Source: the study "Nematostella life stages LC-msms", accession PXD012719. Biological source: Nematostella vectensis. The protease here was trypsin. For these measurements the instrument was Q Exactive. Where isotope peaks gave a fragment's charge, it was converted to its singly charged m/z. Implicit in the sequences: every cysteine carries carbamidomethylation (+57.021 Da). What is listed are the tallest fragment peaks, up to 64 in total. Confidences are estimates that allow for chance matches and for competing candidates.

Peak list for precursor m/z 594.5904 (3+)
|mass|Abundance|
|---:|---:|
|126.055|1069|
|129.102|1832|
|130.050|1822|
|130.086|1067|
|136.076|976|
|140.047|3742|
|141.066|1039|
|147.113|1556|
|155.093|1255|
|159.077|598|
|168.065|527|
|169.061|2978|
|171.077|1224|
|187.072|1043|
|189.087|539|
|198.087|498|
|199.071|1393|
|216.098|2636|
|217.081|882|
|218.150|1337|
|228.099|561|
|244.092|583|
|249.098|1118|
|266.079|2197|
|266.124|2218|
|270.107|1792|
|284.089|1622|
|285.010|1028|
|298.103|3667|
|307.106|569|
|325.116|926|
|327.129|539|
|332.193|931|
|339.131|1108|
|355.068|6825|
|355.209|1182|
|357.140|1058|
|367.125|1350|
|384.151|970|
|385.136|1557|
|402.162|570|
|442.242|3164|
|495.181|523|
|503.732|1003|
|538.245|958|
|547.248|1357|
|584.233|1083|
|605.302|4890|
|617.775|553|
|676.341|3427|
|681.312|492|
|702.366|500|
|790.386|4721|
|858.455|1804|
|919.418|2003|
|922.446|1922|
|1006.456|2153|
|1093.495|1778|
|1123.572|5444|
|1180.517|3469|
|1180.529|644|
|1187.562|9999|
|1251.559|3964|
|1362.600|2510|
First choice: EGESQASSSENAYSHAK
Estimated probability: 99%
Other possibilities: none in contention
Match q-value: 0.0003 | From protein: mRNA (guanine-N(7))-methyltransferase (NEMVEDRAFT_v1g12461, A7S6Z4) | Protein's organism: Nematostella vectensis
Peak annotations:
ion	m/z
y5	605.302
y7	790.386
y12	1251.559
b3-H2O	298.103
y6	676.341
y4	442.242
b2-H2O	169.061
internal SQ	216.098
y13-NH3	1362.600
y9	1006.456
y8	919.418
y1-H2O	129.102
y10	1093.495
b4-H2O	385.136
y1	147.113
internal ES-H2O	199.071
y10++	547.248
y2	218.150
y3	355.209
b6-H2O	584.233
y1-NH3	130.086
b2	187.072
y9++	503.732
immonium Y	136.076
y10-H2O++	538.245
internal ES	217.081
y11	1180.529
a2	159.077
internal EN	244.092
internal GESQ	402.162
y12-NH3++	617.775
internal ES-CO	189.087
internal SQ-H2O	198.087
y13-H2O++	681.312